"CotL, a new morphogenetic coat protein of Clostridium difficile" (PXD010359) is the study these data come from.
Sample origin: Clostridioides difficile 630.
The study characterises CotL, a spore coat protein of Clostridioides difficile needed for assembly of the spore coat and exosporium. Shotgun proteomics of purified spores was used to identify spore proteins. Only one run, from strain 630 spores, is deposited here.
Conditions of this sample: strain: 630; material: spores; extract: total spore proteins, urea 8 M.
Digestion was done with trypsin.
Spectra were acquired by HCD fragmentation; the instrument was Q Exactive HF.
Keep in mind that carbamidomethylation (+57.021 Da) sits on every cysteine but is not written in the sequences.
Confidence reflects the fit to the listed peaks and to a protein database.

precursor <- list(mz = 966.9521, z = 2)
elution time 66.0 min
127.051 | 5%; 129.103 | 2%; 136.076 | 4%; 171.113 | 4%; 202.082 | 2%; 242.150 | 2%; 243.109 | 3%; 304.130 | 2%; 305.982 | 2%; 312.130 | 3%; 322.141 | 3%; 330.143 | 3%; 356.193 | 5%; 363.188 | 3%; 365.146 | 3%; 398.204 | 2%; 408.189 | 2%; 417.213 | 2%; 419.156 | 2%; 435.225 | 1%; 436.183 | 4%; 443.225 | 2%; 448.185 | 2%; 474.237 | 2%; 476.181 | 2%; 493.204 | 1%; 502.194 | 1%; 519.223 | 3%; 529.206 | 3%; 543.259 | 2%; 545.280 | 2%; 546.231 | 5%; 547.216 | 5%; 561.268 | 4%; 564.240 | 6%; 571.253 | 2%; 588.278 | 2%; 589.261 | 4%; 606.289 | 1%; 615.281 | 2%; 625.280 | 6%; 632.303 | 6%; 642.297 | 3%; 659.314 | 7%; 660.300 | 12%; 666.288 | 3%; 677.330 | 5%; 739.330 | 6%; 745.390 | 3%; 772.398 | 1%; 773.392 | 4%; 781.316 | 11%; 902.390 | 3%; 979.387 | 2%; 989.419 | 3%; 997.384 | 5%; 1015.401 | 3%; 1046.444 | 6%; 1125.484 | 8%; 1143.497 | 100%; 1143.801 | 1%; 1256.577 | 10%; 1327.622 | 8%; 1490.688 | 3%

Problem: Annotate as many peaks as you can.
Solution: y1-H2O 129.103 | Y immonium 136.076 | b2 171.113 | internal-NS 202.082 | b3 242.150 | internal-GAN 243.109 | internal-SYA-H2O 304.130 | internal-SYA 322.141 | internal-GANS 330.143 | b4 356.193 | y3 363.188 | internal-NSY 365.146 | internal-SYAI 435.225 | internal-ANSY 436.183 | b5 443.225 | internal-PGSYN 519.223 | b6-H2O 588.278 | b6-NH3 589.261 | b6 606.289 | y5 625.280 | b7-H2O 659.314 | b7-NH3 660.300 | internal-PGSYNF 666.288 | b7 677.330 | y6 739.330 | b8-H2O 772.398 | b8-NH3 773.392 | y7 902.390 | y8 989.419 | y9 1046.444 | y10-H2O 1125.484 | y10 1143.497 | y11 1256.577 | y12 1327.622 | y13 1490.688

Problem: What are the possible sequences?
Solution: IGANSYAIPGSYNFDSEK, probability 0.99

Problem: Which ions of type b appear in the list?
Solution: b2, b3, b4, b5, b6 and b7.